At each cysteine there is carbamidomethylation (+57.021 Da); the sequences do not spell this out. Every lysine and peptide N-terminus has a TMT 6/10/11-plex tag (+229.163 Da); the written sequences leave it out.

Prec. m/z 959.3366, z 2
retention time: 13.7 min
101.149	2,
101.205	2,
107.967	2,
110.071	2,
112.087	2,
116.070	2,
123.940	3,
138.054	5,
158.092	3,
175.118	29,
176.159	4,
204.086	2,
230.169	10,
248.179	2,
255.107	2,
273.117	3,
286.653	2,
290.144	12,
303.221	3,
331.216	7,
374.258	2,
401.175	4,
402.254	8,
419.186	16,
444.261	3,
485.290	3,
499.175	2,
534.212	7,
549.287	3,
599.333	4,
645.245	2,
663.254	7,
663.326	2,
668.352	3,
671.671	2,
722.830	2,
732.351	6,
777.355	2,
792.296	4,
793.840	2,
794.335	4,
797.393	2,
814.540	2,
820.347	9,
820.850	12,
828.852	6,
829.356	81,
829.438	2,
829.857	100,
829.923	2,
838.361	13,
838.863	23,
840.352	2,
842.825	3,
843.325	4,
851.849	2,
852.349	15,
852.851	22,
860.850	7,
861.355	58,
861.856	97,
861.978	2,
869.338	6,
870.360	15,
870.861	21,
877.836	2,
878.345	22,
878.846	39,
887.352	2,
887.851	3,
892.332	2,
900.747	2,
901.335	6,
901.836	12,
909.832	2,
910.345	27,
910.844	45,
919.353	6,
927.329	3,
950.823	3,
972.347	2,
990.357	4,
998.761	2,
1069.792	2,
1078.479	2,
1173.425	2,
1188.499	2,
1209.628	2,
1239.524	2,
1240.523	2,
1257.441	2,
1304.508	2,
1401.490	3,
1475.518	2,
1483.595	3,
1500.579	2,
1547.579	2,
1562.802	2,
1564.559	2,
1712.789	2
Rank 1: TAM(ox)NS(ph)ES(ph)EEDEDR
Probability: 99%
Also possible: none
Mods: oxidation on M3, phosphorylation on S5 and phosphorylation on S7; Molecular formula: C64[13C]4H111N18[15N]O39P2S; Cleavages seen: 10 of 12; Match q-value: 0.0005; From protein: Protein IWS1 homolog isoform X1 (iws1, A0A8M1RRH3); Species: Danio rerio; Precursor neutral mass: 1916.659 Da; Stretches of unproven order: S5-S7
Fragment annotation:
112.087: immonium R-NH3
158.092: y1-NH3
175.118: y1
230.169: cleaved tag
273.117: y2-NH3
290.144: y2
303.221: a1
331.216: b1
374.258: a2
401.175: y3-H2O
402.254: b2
419.186: y3
485.290: b3-CH4SO
534.212: y4
549.287: b3
599.333: b4-CH4SO
645.245: y5-H2O
663.254: y5
663.326: b4
732.351: b5-H3PO4
792.296: y6
910.345: precursor-H3PO4^2
910.844: precursor-H3PO4^2 13C
927.329: precursor-CH4SO^2
950.823: precursor-NH3^2
990.357: y8-H3PO4
1401.490: b10-H3PO4

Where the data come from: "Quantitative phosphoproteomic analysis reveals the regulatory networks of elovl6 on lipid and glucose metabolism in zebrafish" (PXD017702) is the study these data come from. Taxon: Danio rerio. Digest: trypsin. Fragment spectra were generated by HCD and measured on Q Exactive Plus.